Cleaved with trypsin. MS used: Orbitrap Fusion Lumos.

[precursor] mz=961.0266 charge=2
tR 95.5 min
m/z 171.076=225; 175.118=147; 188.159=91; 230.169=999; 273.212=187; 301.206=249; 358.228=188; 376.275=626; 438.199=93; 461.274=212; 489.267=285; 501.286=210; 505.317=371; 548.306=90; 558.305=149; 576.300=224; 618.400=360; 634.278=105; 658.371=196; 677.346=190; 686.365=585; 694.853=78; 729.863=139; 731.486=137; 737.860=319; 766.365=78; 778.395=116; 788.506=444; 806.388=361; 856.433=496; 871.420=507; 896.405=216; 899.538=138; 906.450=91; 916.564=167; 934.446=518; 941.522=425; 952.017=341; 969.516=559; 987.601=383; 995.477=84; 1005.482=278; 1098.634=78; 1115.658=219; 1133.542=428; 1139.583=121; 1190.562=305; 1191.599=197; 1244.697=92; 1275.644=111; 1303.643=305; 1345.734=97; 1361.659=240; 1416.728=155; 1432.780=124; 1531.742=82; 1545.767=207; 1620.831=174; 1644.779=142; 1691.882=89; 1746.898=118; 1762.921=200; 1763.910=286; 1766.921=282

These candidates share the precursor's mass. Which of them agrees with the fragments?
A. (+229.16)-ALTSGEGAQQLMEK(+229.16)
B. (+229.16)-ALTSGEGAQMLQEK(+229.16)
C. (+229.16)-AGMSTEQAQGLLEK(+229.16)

Answer C: (+229.16)-AGMSTEQAQGLLEK(+229.16).

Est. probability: 99%
Identified fragments: 376.275 -> y1, 505.317 -> y2, 618.400 -> y3, 731.486 -> y4, 788.506 -> y5, 916.564 -> y6, 987.601 -> y7, 1115.658 -> y8, 1244.697 -> y9, 1432.780 -> y11, 1620.831 -> y13, 301.206 -> b1, 358.228 -> b2, 489.267 -> b3, 576.300 -> b4, 677.346 -> b5, 806.388 -> b6, 934.446 -> b7, 1005.482 -> b8, 1133.542 -> b9, 1190.562 -> b10, 1303.643 -> b11, 1416.728 -> b12, 1545.767 -> b13, 899.538 -> y6-NH3, 1098.634 -> y8-NH3, 273.212 -> a1, 461.274 -> a3, 548.306 -> a4, 778.395 -> a6, 906.450 -> a7, 1275.644 -> a11, 952.017 -> precursor-H2O²⁺, 230.169 -> tag ion